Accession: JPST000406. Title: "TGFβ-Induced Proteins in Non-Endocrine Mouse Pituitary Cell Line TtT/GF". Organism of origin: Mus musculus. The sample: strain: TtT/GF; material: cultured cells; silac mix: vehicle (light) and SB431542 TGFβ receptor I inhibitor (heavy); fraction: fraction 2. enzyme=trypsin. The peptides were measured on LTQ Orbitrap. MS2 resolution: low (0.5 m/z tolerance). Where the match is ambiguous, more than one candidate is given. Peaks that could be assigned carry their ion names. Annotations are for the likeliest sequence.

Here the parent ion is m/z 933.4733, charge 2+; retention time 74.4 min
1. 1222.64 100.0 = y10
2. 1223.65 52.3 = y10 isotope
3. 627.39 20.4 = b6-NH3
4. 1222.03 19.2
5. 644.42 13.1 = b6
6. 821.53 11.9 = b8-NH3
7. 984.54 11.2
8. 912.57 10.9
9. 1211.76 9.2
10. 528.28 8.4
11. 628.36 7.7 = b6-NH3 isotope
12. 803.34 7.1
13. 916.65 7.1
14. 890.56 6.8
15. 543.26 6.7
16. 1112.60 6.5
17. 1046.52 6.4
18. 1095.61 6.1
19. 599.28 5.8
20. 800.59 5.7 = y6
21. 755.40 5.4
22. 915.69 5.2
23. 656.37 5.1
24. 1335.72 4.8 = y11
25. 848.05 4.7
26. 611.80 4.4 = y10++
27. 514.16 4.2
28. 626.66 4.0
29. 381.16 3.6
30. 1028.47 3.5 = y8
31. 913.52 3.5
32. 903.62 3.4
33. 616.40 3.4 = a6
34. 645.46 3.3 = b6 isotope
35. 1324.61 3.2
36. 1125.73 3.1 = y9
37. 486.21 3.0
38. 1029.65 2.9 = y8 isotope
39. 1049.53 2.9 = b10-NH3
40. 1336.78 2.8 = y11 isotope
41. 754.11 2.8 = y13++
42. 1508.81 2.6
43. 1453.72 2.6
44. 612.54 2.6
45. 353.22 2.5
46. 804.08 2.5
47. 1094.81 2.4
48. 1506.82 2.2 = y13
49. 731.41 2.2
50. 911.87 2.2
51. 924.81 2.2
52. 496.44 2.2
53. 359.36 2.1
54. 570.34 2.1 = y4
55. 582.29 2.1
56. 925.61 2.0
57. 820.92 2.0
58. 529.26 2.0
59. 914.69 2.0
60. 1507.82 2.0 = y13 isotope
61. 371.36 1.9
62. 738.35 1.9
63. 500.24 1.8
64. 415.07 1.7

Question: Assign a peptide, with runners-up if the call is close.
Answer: LFVGNLPPDITEEEMR[+6.0201]
Certainty: high, 99%

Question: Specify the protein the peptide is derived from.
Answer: Non-POU domain-containing octamer-binding protein (Nono, Q99K48), residues 78 to 93.

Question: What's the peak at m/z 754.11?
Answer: It is y13++ at m/z 754.11: the last 13 residues (GNLPPDITEEEMR), charge 2+.

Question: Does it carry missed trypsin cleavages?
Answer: Zero missed sites.

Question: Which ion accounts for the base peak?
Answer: m/z 1222.64 represents y10, namely the last 10 residues (PPDITEEEMR), charge 1+.